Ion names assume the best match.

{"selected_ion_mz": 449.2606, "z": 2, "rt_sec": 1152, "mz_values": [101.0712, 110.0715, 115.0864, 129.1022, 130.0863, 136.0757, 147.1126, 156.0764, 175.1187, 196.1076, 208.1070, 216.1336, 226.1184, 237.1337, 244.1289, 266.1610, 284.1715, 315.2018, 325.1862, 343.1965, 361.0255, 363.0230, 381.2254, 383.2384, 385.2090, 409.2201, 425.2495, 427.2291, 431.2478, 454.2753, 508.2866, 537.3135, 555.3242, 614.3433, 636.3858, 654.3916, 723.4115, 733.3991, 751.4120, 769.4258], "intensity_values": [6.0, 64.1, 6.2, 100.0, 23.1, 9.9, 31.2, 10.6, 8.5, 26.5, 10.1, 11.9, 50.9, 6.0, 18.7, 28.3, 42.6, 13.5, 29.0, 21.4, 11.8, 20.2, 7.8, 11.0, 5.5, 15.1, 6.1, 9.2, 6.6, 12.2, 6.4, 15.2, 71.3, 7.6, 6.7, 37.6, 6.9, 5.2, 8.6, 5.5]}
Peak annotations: {"y1": 147.1126, "y2": 284.1715, "y3": 383.2384, "y4": 454.2753, "y5": 555.3242, "y6": 654.3916, "b2": 244.1289, "b3": 343.1965, "b6": 614.3433, "b7": 751.4120, "y1-H2O": 129.1022, "y1-NH3": 130.0863, "y2-H2O": 266.1610, "y5-H2O": 537.3135, "y6-H2O": 636.3858, "b2-H2O": 226.1184, "b3-H2O": 325.1862, "b7-H2O": 733.3991, "a2": 216.1336, "a3": 315.2018, "a7": 723.4115, "int VH": 237.1337, "int TAVH": 409.2201, "immonium H": 110.0715}
Sequences that fit:
- (+27.99)-SKVTAVHK	75%
- S(+27.99)KVTAVHK	15%
From protein: Isocitrate dehydrogenase [NAD] subunit, mitochondrial (Idh3b, Q91VA7); Position in protein: 210-217; Protein's organism: Mus musculus; Neutral mass: 896.507 Da

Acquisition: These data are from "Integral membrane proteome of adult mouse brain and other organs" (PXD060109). Derived from Mus musculus. Recorded for this sample: genotype: wild type; material: heart; extract: integral membrane fraction (carbonate-extracted); time: adult. The sample was digested using trypsin.